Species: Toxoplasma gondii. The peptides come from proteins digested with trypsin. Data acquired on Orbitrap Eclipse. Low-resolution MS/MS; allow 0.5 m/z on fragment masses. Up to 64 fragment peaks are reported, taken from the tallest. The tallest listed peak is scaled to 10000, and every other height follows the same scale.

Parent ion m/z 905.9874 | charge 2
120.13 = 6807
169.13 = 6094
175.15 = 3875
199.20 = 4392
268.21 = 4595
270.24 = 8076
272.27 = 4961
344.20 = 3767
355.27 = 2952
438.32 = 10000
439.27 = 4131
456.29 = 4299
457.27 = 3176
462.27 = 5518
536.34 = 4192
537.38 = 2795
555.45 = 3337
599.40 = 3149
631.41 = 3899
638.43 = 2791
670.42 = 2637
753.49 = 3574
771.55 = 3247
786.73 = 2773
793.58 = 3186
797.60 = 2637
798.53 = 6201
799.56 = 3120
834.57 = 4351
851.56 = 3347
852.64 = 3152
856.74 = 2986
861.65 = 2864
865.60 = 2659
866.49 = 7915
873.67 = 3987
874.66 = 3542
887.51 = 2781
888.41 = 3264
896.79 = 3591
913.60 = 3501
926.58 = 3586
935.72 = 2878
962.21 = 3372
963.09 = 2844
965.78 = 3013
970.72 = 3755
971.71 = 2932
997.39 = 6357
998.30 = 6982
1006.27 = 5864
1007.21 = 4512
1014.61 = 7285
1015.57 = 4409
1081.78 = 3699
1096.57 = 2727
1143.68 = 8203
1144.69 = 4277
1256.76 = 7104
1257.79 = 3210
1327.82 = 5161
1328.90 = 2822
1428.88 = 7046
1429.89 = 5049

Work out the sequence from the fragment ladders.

The precursor at m/z 905.9874, charge 2+, has a neutral mass of 1809.960 Da.

The y series goes from the C-terminus, and its starting value is water plus a proton (19.018):
y1 175.15: +156.13 = R
y(n) 599.40: +424.25 = a gap, not read here
y(n) 670.42: +71.02 = A
y(n) 798.53: +128.11 = maybe K/Q, or A + G; order not shown
y(n) 913.60: +115.07 = D
y(n) 1014.61: +101.01 = T
y(n) 1143.68: +129.07 = E
y(n) 1256.76: +113.08 = L/I
y(n) 1327.82: +71.06 = A
y(n) 1428.88: +101.06 = T
Last y -> MH+ (whole peptide): 382.09 = a gap, not read here

Start at 1.007 (a proton) and follow the b series from the N-terminus:
b2 199.20: +198.19 = maybe P + T, or V + V; order not shown
b3 270.24: +71.04 = A
b(n) 555.45: +285.21 = maybe E + R, or V + W; order not shown
b(n) 797.60: +242.15 = maybe E + L/I, or K/Q + N; order not shown

From b 270.24, y 1428.88 and the neutral mass: 112.85 = L/I

The steps fix <198.19>ALTALETD<128.11>A<424.25>R, where a mass stands for residues that they leave open. L = Leu or Ile.

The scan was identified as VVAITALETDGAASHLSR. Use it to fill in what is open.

The gap of 198.19 is VV, calculated 198.137.
The gap of 128.11 is GA, calculated 128.059.
The gap of 424.25 is SHLS, calculated 424.207.
Its calculated mass is 1809.958 Da, and the precursor gives 1809.960.

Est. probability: 99%
Peak annotations:
m/z 1143.68: y(11)
m/z 270.24: b(3)
m/z 1014.61: y(10)
m/z 1256.76: y(12)
m/z 1428.88: y(14)
m/z 798.53: y(8)
m/z 1327.82: y(13)
m/z 1429.89: y(14) 13C
m/z 1015.57: y(10) 13C
m/z 199.20: b(2)
m/z 1144.69: y(11) 13C
m/z 175.15: y(1)
m/z 913.60: y(9)
m/z 555.45: b(6)
m/z 771.55: y(15)++
m/z 1257.79: y(12) 13C
m/z 599.40: y(5)
m/z 799.56: y(8) 13C
m/z 856.74: y(17)++
m/z 355.27: a(4)
m/z 1328.90: y(13) 13C
m/z 670.42: y(6)
m/z 797.60: b(8)